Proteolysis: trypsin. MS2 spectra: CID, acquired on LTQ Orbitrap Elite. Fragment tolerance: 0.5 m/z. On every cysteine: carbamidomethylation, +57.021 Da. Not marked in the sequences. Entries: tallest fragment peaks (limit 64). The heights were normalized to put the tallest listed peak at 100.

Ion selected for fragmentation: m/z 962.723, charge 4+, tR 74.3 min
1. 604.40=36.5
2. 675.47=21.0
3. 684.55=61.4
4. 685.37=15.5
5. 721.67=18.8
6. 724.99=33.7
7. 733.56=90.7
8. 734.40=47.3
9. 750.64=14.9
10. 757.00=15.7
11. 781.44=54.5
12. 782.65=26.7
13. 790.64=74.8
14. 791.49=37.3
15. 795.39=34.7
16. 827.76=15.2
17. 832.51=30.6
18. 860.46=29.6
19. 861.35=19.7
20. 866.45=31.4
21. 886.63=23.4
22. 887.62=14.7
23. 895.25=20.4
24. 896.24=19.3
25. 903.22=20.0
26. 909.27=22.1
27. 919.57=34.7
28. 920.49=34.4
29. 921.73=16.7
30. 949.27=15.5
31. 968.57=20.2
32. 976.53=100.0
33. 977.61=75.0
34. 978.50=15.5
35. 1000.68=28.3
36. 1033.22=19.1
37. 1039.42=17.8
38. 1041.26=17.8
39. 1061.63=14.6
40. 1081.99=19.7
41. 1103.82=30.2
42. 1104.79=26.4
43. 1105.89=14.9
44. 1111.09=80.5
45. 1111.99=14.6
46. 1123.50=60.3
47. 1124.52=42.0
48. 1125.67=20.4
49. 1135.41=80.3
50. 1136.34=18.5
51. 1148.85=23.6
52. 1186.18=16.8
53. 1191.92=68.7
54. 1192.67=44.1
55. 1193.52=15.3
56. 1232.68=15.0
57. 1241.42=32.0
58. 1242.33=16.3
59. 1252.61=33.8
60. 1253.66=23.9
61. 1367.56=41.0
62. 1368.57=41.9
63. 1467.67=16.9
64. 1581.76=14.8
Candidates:
1. EFGGKPEDEQLHVLPLYKVSDVDEFGSVEAQEEK, probability 0.99
Molecular formula: C171H259N41O60 | Intensity explained: 55% | Cleavages seen: 13 of 33 | From protein: Methylcytosine dioxygenase TET2 (TET2, Q6N021) | Location: 1405-1438 | Taxon: Homo sapiens | Observed mass: 3846.863 Da | Order not fixed by the main ion series: E1-D8, E9-L14, L16-K18, V19-S20, D21-D23, A30-Q31, E32-K34
Peak labels:
  604.40 y5
  684.55 b12^2 or y12^2
  724.99 y19^3
  733.56 y6
  734.40 y6 iso1
  790.64 b14^2
  832.51 y7
  860.46 b8
  861.35 b8 iso1
  866.45 b23^3
  919.57 y8
  976.53 y9
  977.61 y9 iso1
  1039.42 b28^3
  1041.26 b18^2
  1123.50 y10
  1124.52 y10 iso1
  1135.41 y20^2
  1148.85 b31^3
  1191.92 b21^2 or y21^2
  1241.42 y22^2 or b22^2
  1252.61 y11
  1253.66 y11 iso1
  1367.56 y12 or b12
  1581.76 y14